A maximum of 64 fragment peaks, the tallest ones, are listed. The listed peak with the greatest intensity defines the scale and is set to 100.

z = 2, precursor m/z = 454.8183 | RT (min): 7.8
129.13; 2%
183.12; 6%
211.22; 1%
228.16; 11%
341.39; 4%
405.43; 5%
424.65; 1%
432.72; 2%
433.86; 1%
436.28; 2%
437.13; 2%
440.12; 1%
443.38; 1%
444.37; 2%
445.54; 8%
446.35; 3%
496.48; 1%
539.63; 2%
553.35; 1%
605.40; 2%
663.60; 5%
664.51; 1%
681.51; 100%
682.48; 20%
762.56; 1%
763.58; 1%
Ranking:
1. VKPKPIVK (0.95)
Mods: none | Chemical formula: C44H81N11O9 | Monoisotopic mass: 907.6219 Da | Mass error: +0.2 ppm | Intensity explained: 81% | Cleavages seen: 4 of 7 | Protein's organism: Staphylococcus aureus | Neutral mass: 907.622 Da
Assignments: b2 228.16; y7(2+) 405.43; b4-NH3 436.28; p-H2O(2+) 445.54; b6 663.60; y6 681.51; y6 13C 682.48; b7 762.56

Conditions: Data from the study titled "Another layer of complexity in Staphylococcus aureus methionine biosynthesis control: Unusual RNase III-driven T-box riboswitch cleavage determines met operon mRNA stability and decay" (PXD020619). Sample organism: Staphylococcus aureus subsp. aureus str. Newman. Sample details: strain: Newman; material: cells; medium: chemically defined medium without methionine; treatment: methionine addition after methionine deprivation; dose: 10 mM methionine; time: 60 min after methionine addition; method: Orbitrap Elite, label-free. Digestion of the proteins employed trypsin. Fragmentation was carried out by CID. MS2 resolution: low (0.5 m/z tolerance).